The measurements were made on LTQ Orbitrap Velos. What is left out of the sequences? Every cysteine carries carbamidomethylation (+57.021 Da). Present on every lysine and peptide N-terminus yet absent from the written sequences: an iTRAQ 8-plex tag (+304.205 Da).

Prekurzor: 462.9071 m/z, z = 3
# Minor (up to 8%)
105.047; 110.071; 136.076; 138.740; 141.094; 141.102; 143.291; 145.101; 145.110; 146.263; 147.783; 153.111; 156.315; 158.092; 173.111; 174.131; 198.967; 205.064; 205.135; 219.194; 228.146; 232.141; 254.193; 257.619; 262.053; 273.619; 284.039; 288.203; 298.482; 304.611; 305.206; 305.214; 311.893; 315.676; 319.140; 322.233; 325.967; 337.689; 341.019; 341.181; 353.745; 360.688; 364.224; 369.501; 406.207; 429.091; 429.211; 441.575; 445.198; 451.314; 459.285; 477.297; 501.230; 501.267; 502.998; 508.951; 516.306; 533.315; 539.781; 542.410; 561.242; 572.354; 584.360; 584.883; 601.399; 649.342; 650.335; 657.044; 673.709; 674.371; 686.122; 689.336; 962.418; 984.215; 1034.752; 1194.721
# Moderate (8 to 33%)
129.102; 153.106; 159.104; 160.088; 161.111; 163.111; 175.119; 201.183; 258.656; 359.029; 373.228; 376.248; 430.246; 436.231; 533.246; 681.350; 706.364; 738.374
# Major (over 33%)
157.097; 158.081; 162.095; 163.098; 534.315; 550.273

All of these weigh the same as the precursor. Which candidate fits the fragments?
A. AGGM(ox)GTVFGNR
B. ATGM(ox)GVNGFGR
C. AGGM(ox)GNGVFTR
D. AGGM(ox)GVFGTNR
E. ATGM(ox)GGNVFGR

Select B (ATGM(ox)GVNGFGR). Matching b and y ions: 2 for A, 11 for B, 2 for C, 2 for D and 9 for E.

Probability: 99%
Assignments:
y1-17	158.092
y1	175.119
y2	232.141
tag ion	305.214
int(NGF)	319.140
b1	376.248
y4	436.231
precursor-64^3	441.575
b2-18	459.285
b2	477.297
b3-18	516.306
y5-17	533.246
b3	534.315
y5	550.273
y6	649.342
y6+i	650.335
b5-64	674.371
b4	681.350
y7-17	689.336
y7	706.364
b5	738.374